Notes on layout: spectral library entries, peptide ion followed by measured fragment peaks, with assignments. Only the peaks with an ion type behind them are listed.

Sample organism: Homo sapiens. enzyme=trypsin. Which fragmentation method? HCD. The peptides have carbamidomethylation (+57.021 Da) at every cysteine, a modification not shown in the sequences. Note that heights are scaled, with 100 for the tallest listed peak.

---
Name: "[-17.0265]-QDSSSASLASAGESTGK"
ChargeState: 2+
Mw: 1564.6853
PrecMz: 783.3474
productMz: [129.102,204.136,314.099,383.121,392.214,401.131,470.153,488.164,541.194,578.280,628.224,646.242,649.321,736.350,741.302,807.389,920.476,1007.496,1078.544]
h: [6.7,10.6,37.5,19.4,19.2,35.7,38.6,10.7,56.9,45.2,49.7,11.0,15.7,100.0,15.8,85.9,21.0,90.4,21.5]
ion: ["y1-H2O","y2","b3","b4-H2O","y4","b4","b5-H2O","b5","b6-H2O","y6","b7-H2O","b7","y7","y8","b8-H2O","y9","y10","y11","y12"]
Match probability: 0.90

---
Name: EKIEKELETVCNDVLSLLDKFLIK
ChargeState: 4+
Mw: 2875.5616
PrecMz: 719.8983
productMz: [129.102,130.087,133.043,147.113,173.129,201.124,230.077,240.134,243.134,260.197,275.082,353.219,371.229,390.108,482.259,489.175,500.272,520.350,538.839,541.790,648.445,759.450,763.471,785.873,794.878,839.466,876.556,989.638,999.534,1076.671,1082.570,1100.586,1189.757]
h: [100.0,20.0,26.6,46.6,29.7,19.0,17.0,65.8,15.8,22.9,19.5,15.2,16.4,67.3,20.2,36.8,24.0,16.2,22.5,13.2,29.2,18.1,37.6,35.1,46.1,38.2,42.0,41.6,14.8,79.6,20.9,16.3,59.3]
ion: ["y1-H2O","y1-NH3","imm. C(cam)","y1","int(TV-CO)","int(TV)","int(ND)","b2-H2O","int(IE)","y2","int(CN)","b3-H2O","b3","int(CND)","b4-H2O","int(VCND)","b4","y4","y9^2","b9-H2O^2","y5","y13^2","y6","b13-H2O^2","b13^2","y14^2","y7","y8","b8","y9","b9-H2O","b9","y10"]
Match probability: 0.99